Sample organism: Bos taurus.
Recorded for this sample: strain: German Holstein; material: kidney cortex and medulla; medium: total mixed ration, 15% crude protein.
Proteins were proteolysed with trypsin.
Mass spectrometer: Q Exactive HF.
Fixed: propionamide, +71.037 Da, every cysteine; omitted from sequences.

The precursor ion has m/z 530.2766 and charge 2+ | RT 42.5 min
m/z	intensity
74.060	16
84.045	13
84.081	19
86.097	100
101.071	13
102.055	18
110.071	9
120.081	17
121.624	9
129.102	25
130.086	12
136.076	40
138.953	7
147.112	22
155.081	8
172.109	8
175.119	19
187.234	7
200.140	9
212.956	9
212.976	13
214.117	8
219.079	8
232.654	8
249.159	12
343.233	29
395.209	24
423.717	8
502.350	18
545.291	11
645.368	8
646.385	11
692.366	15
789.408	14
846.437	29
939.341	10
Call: GGVGPFSDPVK
Match probability: 0.99
Molecular formula: C48H74N12O15
Calculated monoisotopic mass: 1058.5397 Da
Precursor error: -1.0 ppm
Bonds covered: 6 of 10
Source protein: Tyrosine-protein kinase Mer (MERTK, F1N381)
Measured neutral mass: 1058.539 Da
Interpreted peaks: [(147.112, "y1"), (343.233, "y3"), (545.291, "y5"), (692.366, "y6"), (789.408, "y7"), (395.209, "y7++"), (846.437, "y8"), (423.717, "y8++"), (214.117, "b3"), (129.102, "y1-H2O"), (130.086, "y1-NH3"), (84.081, "imm K-NH3"), (120.081, "imm F")]